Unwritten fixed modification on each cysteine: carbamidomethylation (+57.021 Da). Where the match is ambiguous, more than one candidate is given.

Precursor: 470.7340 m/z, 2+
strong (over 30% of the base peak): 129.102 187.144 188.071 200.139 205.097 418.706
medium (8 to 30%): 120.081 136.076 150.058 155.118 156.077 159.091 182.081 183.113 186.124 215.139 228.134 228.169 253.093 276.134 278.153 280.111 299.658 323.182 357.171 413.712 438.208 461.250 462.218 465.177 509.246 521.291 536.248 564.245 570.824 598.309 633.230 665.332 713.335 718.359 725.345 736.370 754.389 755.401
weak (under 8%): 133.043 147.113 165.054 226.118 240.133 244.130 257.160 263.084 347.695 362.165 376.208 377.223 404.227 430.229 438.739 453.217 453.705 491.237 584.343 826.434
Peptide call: NLDHGKAW (firm)
Mods: none; Mass error: -3.0 ppm; Share of listed intensity explained: 35%; Cleavages seen: 7 of 7; Cleavage: one end was not made by the enzyme
Fragment matches: 159.091 imm. W, 200.139 a(2), 205.097 y(1), 228.134 b(2), 257.160 int. GKA, 276.134 y(2), 299.658 y(5)++, 323.182 int. HGK, 357.171 y(6)++, 404.227 y(3), 413.712 y(7)++, 438.208 int. DHGK, 461.250 y(4), 462.218 parent-NH3++, 598.309 y(5), 665.332 b(6), 713.335 y(6), 718.359 b(7)-H2O, 736.370 b(7)

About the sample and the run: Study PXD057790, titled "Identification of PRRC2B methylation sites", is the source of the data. The sample was prepared from Homo sapiens. Sample details: strain: HEK 293T; extract: chymotrypsin digest. Proteolytic enzyme: chymotrypsin. Spectra were acquired by HCD fragmentation; the instrument was Q Exactive.